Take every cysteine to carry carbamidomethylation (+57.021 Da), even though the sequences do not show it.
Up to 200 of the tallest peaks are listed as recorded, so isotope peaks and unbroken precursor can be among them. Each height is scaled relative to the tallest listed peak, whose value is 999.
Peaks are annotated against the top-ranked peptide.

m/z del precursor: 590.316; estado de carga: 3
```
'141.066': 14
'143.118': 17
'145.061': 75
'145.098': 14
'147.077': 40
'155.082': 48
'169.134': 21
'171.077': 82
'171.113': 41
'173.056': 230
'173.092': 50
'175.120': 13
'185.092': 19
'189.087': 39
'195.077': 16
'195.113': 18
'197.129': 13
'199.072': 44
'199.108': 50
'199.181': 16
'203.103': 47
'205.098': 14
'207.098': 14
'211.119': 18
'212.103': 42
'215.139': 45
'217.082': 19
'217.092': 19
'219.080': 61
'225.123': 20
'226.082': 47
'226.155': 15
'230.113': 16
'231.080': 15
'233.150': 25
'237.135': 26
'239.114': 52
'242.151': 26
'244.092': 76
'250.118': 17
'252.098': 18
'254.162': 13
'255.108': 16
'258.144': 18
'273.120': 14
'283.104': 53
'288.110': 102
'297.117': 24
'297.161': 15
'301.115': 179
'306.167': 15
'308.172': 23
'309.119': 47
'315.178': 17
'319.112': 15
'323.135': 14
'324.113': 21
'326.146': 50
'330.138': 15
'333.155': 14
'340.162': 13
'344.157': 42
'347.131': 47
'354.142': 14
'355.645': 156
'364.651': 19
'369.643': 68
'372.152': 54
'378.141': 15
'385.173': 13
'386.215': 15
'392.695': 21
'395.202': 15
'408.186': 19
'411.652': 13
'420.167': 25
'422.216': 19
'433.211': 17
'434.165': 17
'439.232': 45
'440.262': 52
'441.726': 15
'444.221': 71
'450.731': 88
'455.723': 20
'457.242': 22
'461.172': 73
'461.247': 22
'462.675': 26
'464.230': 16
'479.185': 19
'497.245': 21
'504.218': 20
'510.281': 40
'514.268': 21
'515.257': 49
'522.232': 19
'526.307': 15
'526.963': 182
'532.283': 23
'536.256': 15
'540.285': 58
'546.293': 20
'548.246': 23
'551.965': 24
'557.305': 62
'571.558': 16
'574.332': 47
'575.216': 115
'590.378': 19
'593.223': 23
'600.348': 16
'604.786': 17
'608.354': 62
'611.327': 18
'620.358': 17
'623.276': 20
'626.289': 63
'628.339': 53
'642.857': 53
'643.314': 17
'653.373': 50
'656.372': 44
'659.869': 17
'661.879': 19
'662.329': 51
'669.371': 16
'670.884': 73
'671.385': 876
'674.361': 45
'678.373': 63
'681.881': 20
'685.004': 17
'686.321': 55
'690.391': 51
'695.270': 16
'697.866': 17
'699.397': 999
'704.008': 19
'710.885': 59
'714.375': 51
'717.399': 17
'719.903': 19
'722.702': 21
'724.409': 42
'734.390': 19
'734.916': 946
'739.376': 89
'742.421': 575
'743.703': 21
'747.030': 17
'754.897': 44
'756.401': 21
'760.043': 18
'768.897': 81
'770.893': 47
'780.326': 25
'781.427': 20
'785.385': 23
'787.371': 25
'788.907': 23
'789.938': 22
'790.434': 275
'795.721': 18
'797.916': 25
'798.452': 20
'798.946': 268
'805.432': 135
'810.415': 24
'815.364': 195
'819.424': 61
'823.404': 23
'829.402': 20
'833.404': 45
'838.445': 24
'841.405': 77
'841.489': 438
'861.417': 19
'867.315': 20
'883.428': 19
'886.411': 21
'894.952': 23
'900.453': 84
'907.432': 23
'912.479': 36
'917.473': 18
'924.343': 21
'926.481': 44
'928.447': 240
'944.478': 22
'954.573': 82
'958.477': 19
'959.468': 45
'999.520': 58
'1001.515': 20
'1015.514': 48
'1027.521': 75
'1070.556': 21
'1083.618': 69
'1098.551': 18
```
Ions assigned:
int. VA-CO 143.12
a2 145.06
int. VA 171.11
b2 173.06
int. AGT-H2O 212.10
y2-H2O 215.14
int. AGT 230.11
y2 233.15
int. DQ 244.09
int. PR 254.16
a3 273.12
b3-H2O 283.10
b3 301.12
int. GTR 315.18
a4 344.16
b4-H2O 354.14
b4 372.15
int. AGTR 386.22
b8++ 408.19
int. GTRE 444.22
b9-H2O++ 455.72
b10++ 514.27
int. PRANT 540.29
y5-NH3 557.31
y5 574.33
y11++ 620.36
y6-H2O 653.37
y12-H2O++ 661.88
y12++ 670.88
y6 671.39
b7 686.32
y13-H2O++ 690.39
y13++ 699.40
y7-H2O 724.41
y14++ 734.92
y7 742.42
b15++ 768.90
a8 787.37
y15-H2O++ 789.94
y15-NH3++ 790.43
y15++ 798.95
b16-H2O++ 810.42
b8 815.36
b16++ 819.42
y8 841.49
a9 900.45
b9 928.45
y9 954.57
a10 999.52
b10 1027.52
a11 1070.56
y10 1083.62
b11 1098.55
Candidate: GDQAGTRELVAPRANTL
Reliability: 0.99
Runners-up: none close
Modifications: none; Chemical formula: C73H125N25O26; Theoretical neutral mass: 1767.9228 Da; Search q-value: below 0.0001; Residues whose order the peaks leave open: G1-D2, R13-N15

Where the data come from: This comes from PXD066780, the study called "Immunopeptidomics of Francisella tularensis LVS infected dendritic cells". The workflow contained no protease digestion step. Acquired on Q Exactive.